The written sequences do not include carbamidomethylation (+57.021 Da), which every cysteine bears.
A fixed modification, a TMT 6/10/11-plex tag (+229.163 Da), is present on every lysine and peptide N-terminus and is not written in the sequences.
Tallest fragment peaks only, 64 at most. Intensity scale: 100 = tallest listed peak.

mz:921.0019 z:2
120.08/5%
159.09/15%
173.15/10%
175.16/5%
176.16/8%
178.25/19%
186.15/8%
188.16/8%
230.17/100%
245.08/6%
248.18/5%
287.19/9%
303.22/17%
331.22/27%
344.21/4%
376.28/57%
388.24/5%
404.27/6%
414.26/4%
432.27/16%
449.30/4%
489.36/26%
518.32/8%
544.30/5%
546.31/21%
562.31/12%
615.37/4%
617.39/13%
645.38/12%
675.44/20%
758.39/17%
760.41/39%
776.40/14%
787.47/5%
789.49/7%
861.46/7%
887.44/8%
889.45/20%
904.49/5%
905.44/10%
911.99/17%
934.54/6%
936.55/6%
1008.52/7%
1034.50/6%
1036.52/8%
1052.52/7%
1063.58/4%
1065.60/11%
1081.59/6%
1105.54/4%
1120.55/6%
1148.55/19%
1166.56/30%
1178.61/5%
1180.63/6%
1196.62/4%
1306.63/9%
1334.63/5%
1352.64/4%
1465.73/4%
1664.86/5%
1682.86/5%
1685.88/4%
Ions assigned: nothing assigned
Potential peptides: unassigned

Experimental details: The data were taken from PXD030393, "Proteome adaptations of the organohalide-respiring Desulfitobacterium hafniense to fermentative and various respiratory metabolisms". The biological material was derived from Desulfitobacterium hafniense DCB-2. The sample: strain: DCB-2; material: cells; extract: OFF-Gel peptide fraction; fraction: 02. Enzymatic digestion was performed using trypsin. Acquisition details: instrument Orbitrap Fusion Lumos, fragmentation HCD.